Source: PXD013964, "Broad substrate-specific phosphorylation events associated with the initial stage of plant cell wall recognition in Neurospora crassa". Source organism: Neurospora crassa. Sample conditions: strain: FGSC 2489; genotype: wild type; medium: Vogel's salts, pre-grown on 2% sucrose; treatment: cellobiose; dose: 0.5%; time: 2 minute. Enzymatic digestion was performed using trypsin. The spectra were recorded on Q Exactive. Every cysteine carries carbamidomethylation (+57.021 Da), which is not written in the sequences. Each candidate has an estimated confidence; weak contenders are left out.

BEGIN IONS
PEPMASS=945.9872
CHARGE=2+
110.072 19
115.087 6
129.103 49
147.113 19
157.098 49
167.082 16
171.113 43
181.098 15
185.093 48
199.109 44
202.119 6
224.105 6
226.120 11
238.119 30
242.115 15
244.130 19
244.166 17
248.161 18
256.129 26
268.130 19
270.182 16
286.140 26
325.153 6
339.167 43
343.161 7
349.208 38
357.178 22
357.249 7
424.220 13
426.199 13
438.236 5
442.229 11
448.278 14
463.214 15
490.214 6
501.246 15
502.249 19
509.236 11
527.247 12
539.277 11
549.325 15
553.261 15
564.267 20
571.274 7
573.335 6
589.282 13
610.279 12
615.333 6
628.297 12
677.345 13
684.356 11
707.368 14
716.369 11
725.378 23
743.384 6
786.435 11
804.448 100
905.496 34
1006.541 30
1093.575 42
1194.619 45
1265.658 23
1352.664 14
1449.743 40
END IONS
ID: GVSPTPSATSTTPSATVTTK (0.99)
Formula: C79H135N21O32
Matched intensity: 70%
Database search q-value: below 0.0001
Organism: Neurospora crassa
Neutral mass: 1889.960 Da
Stretches of unproven order: G1-V2, P4-T5, P13-A15
Fragment ions: 129.103: a(2) | 147.113: y(1) | 157.098: b(2) | 167.082: int SP-H2O | 171.113: int PT-CO | 181.098: int PT-H2O | 185.093: int SP | 199.109: int PT | 226.120: b(3)-H2O | 238.119: int PSA-H2O | 244.130: b(3) | 248.161: y(2) | 256.129: int PSA | 268.130: int SPT-H2O | 286.140: int SPT | 349.208: y(3) | 357.178: int TPSA | 424.220: b(5)-H2O | 442.229: b(5) | 448.278: y(4) | 539.277: b(6) | 549.325: y(5) | 716.369: y(15)-H2O²⁺ | 725.378: y(15)²⁺ | 786.435: y(8)-H2O | 804.448: y(8) | 905.496: y(9) | 1006.541: y(10) | 1093.575: y(11) | 1194.619: y(12) | 1265.658: y(13) | 1449.743: y(15)